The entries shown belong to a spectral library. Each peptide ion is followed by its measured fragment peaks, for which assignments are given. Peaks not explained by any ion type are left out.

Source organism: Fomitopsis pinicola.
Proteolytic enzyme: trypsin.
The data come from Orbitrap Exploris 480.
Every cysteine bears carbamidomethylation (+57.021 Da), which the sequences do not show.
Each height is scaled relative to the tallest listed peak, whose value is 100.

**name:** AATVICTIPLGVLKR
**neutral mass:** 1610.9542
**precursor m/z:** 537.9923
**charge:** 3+
# peak_mz	height %	annotation
133.044	4	imm(C(cam))
143.082	16	b2
175.120	11	y1
226.119	16	b3-H2O
244.130	10	b3
325.187	6	b4-H2O
357.160	13	int ICT-H2O
375.172	12	int ICT
391.767	18	y7++
438.270	4	b5-H2O
572.383	20	y5
578.848	13	y10++
685.474	10	y6
782.524	100	y7
895.610	9	y8
996.657	14	y9
1156.699	6	y10
1157.699	6	y10 13C
Confidence: confident

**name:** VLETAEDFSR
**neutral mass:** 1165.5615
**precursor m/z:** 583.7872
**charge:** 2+
# peak_mz	height %	annotation
120.081	13	imm(F)
173.091	12	int TA
175.118	20	y1
185.165	100	a2
213.159	50	b2
342.202	10	b3
409.218	31	y3
524.247	17	y4
653.286	13	y5
825.371	50	y7
936.414	15	y8-H2O
954.420	79	y8
1067.503	15	y9
Confidence: confident

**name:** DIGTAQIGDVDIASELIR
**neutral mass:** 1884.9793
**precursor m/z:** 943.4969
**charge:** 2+
# peak_mz	height %	annotation
175.120	14	y1
201.124	26	a2
229.118	18	b2
286.141	10	b3
369.177	19	b4-H2O
440.211	14	b5-H2O
586.277	19	b6
617.354	11	y5
688.404	13	y6
801.483	19	y7
916.504	19	y8
1015.575	14	y9
1130.617	15	y10
1187.627	100	y11
1300.710	41	y12
1411.747	15	y13-NH3
1428.759	14	y13
1499.797	14	y14
Confidence: confident